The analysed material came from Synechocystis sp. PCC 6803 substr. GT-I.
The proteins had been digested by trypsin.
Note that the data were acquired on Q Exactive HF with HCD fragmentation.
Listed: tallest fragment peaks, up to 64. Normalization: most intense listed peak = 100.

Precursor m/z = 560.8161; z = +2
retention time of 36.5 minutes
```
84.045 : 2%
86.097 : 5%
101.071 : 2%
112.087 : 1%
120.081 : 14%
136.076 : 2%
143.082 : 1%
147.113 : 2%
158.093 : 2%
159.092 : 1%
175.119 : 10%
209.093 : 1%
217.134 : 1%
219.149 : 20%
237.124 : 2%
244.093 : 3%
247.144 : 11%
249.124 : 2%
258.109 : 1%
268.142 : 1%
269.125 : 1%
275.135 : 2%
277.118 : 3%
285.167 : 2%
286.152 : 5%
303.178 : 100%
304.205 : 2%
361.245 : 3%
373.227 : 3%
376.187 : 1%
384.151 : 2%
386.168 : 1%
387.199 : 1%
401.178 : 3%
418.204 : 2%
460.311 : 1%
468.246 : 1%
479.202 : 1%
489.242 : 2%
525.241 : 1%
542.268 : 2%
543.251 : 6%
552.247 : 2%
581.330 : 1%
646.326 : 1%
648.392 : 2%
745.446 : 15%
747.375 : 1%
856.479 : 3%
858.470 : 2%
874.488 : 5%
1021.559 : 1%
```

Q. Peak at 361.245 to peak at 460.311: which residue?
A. Subtraction gives 99.066, which matches the residue mass of valine (V) (99.068).

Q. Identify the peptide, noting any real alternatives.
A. VFEPSTVTIK (prob. 99%)

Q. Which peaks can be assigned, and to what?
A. 84.045 imm E-H2O, 86.097 imm L/I, 120.081 imm F, 147.113 y1, 219.149 a2, 247.144 b2, 361.245 y3, 373.227 y7++, 376.187 b3, 460.311 y4, 648.392 y6, 745.446 y7, 856.479 y8-H2O, 874.488 y8, 1021.559 y9

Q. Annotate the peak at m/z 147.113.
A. At m/z 147.113 the ion is y1, which denotes the last residue (K), charge 1+.